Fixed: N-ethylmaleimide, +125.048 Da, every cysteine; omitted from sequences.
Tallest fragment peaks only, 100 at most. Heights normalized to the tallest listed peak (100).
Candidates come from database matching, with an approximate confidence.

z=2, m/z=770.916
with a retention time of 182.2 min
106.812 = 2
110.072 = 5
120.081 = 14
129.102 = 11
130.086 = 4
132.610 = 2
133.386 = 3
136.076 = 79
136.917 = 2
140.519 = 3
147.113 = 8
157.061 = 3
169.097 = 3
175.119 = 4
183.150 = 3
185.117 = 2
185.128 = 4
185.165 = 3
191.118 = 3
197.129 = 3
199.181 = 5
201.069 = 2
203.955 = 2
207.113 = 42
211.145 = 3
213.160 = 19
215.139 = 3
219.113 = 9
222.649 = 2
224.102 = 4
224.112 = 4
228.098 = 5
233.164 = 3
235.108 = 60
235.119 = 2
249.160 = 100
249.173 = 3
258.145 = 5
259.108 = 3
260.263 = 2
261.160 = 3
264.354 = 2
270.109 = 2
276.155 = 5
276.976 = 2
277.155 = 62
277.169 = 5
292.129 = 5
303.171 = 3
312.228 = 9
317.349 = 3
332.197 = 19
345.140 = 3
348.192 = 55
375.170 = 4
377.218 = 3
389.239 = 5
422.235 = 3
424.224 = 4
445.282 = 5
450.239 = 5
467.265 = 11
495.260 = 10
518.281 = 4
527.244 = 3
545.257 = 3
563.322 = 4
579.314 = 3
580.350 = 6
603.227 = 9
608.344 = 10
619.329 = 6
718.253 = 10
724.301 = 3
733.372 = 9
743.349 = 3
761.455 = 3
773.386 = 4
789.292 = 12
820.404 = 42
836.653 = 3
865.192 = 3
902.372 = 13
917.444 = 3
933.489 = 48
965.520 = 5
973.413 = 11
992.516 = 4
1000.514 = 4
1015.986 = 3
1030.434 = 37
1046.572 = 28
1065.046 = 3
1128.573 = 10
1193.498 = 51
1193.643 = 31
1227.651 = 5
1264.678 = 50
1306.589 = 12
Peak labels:
147.11	y1 +K
276.16	y2 +E
389.24	y3 +I
518.28	y4 +E
619.33	y5 +T
733.37	y6 +N
820.40	y7 +S
933.49	y8 +L
1046.57	y9 +L
1193.64	y10 +F
1264.68	y11 +A
277.16	b2 +YI
348.19	b3 +A
495.26	b4 +F
608.34	b5 +L
129.10	y1-H2O
130.09	y1-NH3
258.15	y2-H2O
249.16	a2
467.27	a4
580.35	a5
185.13	internal IA
191.12	internal AF-CO
219.11	internal AF
233.16	internal FL-CO
261.16	internal FL
332.20	internal IAF
345.14	internal NTE
445.28	internal IAFL
120.08	imm F
136.08	imm Y
Call: YIAFLLSNTEIEK (prob. 0.99)
Chemical formula: C72H113N15O22
Monoisotopic mass: 1539.8185 Da
Share of listed intensity explained: 58%
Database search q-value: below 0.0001
Protein match: rRNA biogenesis protein RRP5 (Rrp5, Q9VC94)
Protein positions: 1187-1199
Measured neutral mass: 1539.817 Da
Further peaks fit a co-eluting peptide: AYIYGALADCCK (2+), giving b2 235.11, y2 375.17, y3 603.23, y4 718.25, y5 789.29, y6 902.37, y7 973.41, y8 1030.43, y9 1193.50, y10 1306.59

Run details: Species of origin: Drosophila melanogaster. Proteins were subjected to digestion with trypsin. Fragmentation by HCD; spectra measured on Q Exactive Plus.